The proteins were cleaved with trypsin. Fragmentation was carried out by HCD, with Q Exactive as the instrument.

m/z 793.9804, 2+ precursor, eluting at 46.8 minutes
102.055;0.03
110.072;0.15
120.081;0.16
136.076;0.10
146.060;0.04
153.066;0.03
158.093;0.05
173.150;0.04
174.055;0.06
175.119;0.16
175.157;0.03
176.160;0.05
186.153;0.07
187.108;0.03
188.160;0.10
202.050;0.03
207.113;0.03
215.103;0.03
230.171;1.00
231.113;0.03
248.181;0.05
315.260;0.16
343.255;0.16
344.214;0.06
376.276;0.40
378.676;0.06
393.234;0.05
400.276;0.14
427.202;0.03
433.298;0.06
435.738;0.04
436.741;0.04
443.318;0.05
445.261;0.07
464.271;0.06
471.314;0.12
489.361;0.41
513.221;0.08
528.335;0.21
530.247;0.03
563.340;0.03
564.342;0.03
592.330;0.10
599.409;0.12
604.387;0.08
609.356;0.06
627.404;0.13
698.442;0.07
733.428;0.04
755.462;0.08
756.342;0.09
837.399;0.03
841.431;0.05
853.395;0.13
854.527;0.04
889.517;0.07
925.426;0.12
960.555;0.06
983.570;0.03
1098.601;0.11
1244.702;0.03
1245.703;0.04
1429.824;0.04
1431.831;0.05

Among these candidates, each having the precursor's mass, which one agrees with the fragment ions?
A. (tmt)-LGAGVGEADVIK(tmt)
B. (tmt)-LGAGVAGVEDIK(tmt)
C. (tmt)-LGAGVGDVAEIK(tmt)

B fits best.

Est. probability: 99%
Labelled peaks: 230.171 (whole tag); 489.361 (y2); 376.276 (y1); 528.335 (b4); 315.260 (a1); 343.255 (b1); 400.276 (b2); 627.404 (b5); 471.314 (b3); 599.409 (a5); 1098.601 (b10); 604.387 (y3); 755.462 (b7); 698.442 (b6); 445.261 (y6²⁺); 889.517 (y6); 960.555 (y7); 443.318 (a3); 733.428 (y4); 854.527 (b8); 1245.703 (y11 13C); 102.055 (Imm-E); 983.570 (b9); 1244.702 (y11)